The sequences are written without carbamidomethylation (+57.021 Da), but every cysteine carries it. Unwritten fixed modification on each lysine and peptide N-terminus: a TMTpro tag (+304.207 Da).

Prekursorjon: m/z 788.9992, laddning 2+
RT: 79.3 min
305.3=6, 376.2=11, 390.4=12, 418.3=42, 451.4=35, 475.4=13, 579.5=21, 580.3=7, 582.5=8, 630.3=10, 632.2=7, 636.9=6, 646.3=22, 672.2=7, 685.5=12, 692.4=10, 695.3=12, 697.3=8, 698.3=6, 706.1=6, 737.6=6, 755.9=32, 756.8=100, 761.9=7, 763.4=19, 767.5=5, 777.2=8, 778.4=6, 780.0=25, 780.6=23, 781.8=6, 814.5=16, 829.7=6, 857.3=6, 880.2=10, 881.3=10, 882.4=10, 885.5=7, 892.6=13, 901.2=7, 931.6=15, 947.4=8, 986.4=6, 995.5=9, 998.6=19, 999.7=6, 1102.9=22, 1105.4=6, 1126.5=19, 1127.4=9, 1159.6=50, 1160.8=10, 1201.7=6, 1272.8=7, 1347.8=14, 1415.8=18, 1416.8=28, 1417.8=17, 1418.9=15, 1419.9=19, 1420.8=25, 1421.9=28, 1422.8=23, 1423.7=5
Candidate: LGPIEAIQK, 99%
Mass error: -0.4 ppm | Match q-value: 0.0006 | Species: Homo sapiens | Measured neutral mass: 1575.984 Da | Residues whose order the peaks leave open: P3-I4
Marked peaks: [(390.4, "a1"), (418.3, "b1"), (451.4, "y1"), (475.4, "b2"), (579.5, "y2"), (685.5, "b4"), (692.4, "y3"), (763.4, "y4"), (780.0, "parent-H2O++"), (814.5, "b5"), (885.5, "b6"), (892.6, "y5"), (998.6, "b7"), (999.7, "b7 13C"), (1102.9, "y7"), (1126.5, "b8"), (1127.4, "b8 13C"), (1159.6, "y8"), (1160.8, "y8 13C")]

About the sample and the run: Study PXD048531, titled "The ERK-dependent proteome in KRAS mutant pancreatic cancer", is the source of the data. This one is from Homo sapiens. The sample: material: cultured cells; health: pancreatic ductal adenocarcinoma (KRAS mutant); extract: total peptides (global proteome); multiplexed conditions: SCH772984 1 uM vs vehicle (DMSO), 1 h and 24 h; fraction: 15. Cleaved with trypsin. MS instrument: Orbitrap Fusion Lumos | fragmentation: CID. MS2 resolution: low (0.5 m/z tolerance).